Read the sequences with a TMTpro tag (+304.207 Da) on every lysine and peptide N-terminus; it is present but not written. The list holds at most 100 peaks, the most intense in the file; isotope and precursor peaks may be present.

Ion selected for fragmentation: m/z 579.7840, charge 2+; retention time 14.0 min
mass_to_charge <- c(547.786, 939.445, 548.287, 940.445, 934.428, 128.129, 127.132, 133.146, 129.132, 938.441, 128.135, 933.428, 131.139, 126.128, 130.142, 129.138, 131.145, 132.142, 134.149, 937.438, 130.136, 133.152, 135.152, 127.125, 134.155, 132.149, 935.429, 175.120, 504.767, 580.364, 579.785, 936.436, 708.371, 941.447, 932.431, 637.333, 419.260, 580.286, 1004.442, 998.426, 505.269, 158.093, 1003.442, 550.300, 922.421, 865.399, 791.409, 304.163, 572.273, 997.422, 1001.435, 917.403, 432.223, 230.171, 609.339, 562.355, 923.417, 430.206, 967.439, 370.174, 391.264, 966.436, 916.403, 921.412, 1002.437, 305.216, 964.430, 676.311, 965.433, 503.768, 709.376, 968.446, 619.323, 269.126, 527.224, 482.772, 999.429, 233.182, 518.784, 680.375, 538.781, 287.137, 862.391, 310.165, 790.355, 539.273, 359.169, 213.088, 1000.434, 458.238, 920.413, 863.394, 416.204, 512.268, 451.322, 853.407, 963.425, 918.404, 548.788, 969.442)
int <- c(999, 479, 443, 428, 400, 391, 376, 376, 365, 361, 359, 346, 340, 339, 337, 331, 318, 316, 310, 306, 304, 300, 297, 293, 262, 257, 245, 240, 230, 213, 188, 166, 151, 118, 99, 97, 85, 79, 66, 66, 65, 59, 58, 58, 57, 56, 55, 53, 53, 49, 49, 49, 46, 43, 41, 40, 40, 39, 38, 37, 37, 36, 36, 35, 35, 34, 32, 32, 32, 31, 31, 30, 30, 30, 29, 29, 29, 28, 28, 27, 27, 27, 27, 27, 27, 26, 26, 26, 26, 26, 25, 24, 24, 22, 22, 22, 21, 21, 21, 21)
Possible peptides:
1) NMSAM(ox)ER | secure, 99%
Modifications: oxidation on M5; Elemental formula: C39[13C]7H80N12[15N]2O16S2; Error: +3.5 ppm; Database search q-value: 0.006; Protein match: Actin-related protein 2/3 complex subunit 1A (Arpc1a, Q9R0Q6); Order taken from the database: none
Assignments: 126.13 is reporter ion; 127.13 is reporter ion; 127.13 is reporter ion; 128.13 is reporter ion; 128.14 is reporter ion; 129.13 is reporter ion; 129.14 is reporter ion; 130.14 is reporter ion; 130.14 is reporter ion; 131.14 is reporter ion; 131.15 is reporter ion; 132.14 is reporter ion; 132.15 is reporter ion; 133.15 is reporter ion; 133.15 is reporter ion; 134.15 is reporter ion; 134.16 is reporter ion; 135.15 is reporter ion; 158.09 is y1-NH3; 175.12 is y1; 287.14 is y2-NH3; 304.16 is y2; 305.22 is cleaved tag; 391.26 is a1; 419.26 is b1; 458.24 is y4-CH4SO; 547.79 is precursor-CH4SO 2+; 548.29 is precursor-CH4SO 2+ 13C; 548.79 is precursor-CH4SO 2+ 13C2; 550.30 is b2; 579.79 is precursor 2+; 580.29 is precursor 2+ 13C; 609.34 is a3; 619.32 is b3-H2O; 637.33 is b3; 676.31 is y6-CH4SO; 680.38 is a4; 708.37 is b4; 709.38 is b4 13C; 791.41 is b5-CH4SO; 966.44 is b6-H2O; 967.44 is b6-H2O 13C; 968.45 is b6-H2O 13C2; 969.44 is b6-H2O 13C3

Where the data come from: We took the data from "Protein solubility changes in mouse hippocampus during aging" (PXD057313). Sample organism: Mus musculus. Enzymatic digestion was performed using trypsin. Spectra were acquired by HCD fragmentation; the instrument was Orbitrap Exploris 480.